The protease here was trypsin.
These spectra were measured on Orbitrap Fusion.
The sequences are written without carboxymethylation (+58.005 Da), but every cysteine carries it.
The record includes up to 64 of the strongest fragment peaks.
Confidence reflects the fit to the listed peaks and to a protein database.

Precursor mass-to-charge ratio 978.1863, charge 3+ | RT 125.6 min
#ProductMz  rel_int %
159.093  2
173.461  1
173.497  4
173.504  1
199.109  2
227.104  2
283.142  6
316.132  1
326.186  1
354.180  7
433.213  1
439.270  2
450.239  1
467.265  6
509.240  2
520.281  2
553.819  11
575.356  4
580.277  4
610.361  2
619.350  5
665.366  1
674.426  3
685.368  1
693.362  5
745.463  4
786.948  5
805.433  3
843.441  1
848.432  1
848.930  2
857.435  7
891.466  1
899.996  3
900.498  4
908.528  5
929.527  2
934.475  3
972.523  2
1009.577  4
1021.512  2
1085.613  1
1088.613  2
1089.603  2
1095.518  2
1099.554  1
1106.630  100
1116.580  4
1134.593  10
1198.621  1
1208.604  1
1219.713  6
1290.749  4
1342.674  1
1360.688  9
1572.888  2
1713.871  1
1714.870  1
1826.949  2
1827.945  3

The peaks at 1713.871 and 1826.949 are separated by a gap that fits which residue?
Subtraction gives 113.078, which matches the residue mass of leucine or isoleucine (L/I) (113.084).

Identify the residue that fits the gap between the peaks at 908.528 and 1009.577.
They sit 101.049 apart, and that matches threonine (T) (residue mass 101.048).

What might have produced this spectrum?
DKYLVWESLPEPGQAIPTYAVTSVLR
ID confidence: 0.99

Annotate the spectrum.
immonium W 159.093
int PT 199.109
b2-17 227.104
int PGQ 283.142
int WE 316.132
int PGQA 354.180
int PTYA 433.213
int PGQAI 467.265
int PEPGQ 509.240
b4 520.281
y10^2 553.819
y5 575.356
int PEPGQA 580.277
y11^2 610.361
b5 619.350
y6 674.426
y7 745.463
y15^2 786.948
b6 805.433
b15-18^2 848.432
b15-17^2 848.930
b15^2 857.435
y17^2 899.996
y17^2 isotope 900.498
y8 908.528
b7 934.475
precursor-17^3 972.523
y9 1009.577
b8 1021.512
y10-18 1088.613
y10-17 1089.603
y10 1106.630
b9-18 1116.580
b9 1134.593
y11 1219.713
y12 1290.749
b11-18 1342.674
b11 1360.688
y15 1572.888
b15 1713.871
b15 isotope 1714.870
b16 1826.949
b16 isotope 1827.945

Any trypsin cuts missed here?
It contains 1, located after K2.

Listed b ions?
b4, b5, b6, b7, b8, b9, b11, b15 and b16.